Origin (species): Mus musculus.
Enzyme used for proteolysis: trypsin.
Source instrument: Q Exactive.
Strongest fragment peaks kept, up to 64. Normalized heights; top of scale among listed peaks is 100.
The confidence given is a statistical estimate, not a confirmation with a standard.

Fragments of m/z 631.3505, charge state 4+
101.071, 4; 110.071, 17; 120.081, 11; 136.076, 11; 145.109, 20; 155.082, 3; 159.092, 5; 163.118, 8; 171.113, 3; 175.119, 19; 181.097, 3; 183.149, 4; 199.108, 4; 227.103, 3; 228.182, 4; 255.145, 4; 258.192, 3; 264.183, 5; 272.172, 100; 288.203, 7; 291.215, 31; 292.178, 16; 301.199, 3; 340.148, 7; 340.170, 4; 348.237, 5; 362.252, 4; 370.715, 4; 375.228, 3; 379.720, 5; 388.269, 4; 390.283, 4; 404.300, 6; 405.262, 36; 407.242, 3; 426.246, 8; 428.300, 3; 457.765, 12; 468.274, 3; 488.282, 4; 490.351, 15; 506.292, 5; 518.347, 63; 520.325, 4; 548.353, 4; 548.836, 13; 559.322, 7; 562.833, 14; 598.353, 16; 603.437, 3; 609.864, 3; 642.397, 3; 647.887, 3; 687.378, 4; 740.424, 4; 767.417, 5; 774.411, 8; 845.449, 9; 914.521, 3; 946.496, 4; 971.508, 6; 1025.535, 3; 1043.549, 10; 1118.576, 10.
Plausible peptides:
1) [iTRAQ4plex]-YVIHTVGPIAVGQPTASQAAELR (confidence 99%)
Formula: C110[13C]3H184N31[15N]O33
Calculated mass: 2521.3775 Da
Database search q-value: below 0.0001
Protein: ADP-ribose glycohydrolase MACROD1 (Macrod1, Q922B1)
Position in protein: 220-242
Taxon: Mus musculus
Precursor neutral mass: 2521.373 Da
Marked peaks:
101.071, 4 immonium Q; 110.071, 17 immonium H; 120.081, 11 unassigned; 136.076, 11 immonium Y; 145.109, 20 intact tag; 155.082, 3 unassigned; 159.092, 5 unassigned; 163.118, 8 unassigned; 171.113, 3 unassigned; 175.119, 19 y1; 181.097, 3 unassigned; 183.149, 4 unassigned; 199.108, 4 unassigned; 227.103, 3 unassigned; 228.182, 4 unassigned; 255.145, 4 unassigned; 258.192, 3 unassigned; 264.183, 5 unassigned; 272.172, 100 unassigned; 288.203, 7 y2; 291.215, 31 unassigned; 292.178, 16 unassigned; 301.199, 3 unassigned; 340.148, 7 unassigned; 340.170, 4 unassigned; 348.237, 5 unassigned; 362.252, 4 unassigned; 370.715, 4 b5-H2O^2; 375.228, 3 unassigned; 379.720, 5 b5^2; 388.269, 4 unassigned; 390.283, 4 unassigned; 404.300, 6 unassigned; 405.262, 36 unassigned; 407.242, 3 b2; 426.246, 8 unassigned; 428.300, 3 unassigned; 457.765, 12 b7^2; 468.274, 3 unassigned; 488.282, 4 y4; 490.351, 15 unassigned; 506.292, 5 b8^2; 518.347, 63 unassigned; 520.325, 4 b3; 548.353, 4 unassigned; 548.836, 13 unassigned; 559.322, 7 y5; 562.833, 14 b9^2; 598.353, 16 b10^2; 603.437, 3 unassigned; 609.864, 3 unassigned; 642.397, 3 unassigned; 647.887, 3 b11^2; 687.378, 4 y6; 740.424, 4 b13^2; 767.417, 5 unassigned; 774.411, 8 y7; 845.449, 9 y8; 914.521, 3 b7; 946.496, 4 y9; 971.508, 6 unassigned; 1025.535, 3 y10-H2O; 1043.549, 10 y10; 1118.576, 10 unassigned.